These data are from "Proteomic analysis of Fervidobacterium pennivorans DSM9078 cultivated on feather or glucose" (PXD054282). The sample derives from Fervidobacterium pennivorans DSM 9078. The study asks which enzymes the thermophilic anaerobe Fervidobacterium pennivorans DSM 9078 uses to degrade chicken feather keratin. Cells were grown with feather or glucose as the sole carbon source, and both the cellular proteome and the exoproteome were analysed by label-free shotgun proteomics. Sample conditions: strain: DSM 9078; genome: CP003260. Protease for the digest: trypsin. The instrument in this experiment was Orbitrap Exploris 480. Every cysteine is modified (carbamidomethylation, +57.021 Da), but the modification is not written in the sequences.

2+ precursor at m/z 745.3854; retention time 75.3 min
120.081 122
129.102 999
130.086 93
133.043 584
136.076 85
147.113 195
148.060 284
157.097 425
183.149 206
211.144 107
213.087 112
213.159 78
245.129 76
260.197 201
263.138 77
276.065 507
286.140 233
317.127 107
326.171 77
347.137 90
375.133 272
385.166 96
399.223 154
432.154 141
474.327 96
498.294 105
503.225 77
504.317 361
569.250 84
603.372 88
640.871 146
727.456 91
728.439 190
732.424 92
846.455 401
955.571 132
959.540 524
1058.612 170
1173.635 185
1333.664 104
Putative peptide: GVCDVLNEETILK 99%
Mods: only the fixed ones | Calculated mass: 1488.7494 Da | Explained intensity: 63% | Protein match: Adenosylhomocysteinase (Ferpe_0375, H9UAH2) | Species: Fervidobacterium pennivorans | Specificity: one end was not made by the enzyme | Stretches of unproven order: G1-V2, N7-E8, T10-I11
Peak annotations: 129.102 = a2, 130.086 = y1-NH3, 133.043 = immonium C(cam), 147.113 = y1, 157.097 = b2, 213.159 = int(VL), 260.197 = y2, 276.065 = int(CD), 317.127 = b3, 375.133 = int(VCD), 432.154 = b4, 474.327 = y4, 603.372 = y5, 846.455 = y7, 959.540 = y8, 1058.612 = y9, 1173.635 = y10, 1333.664 = y11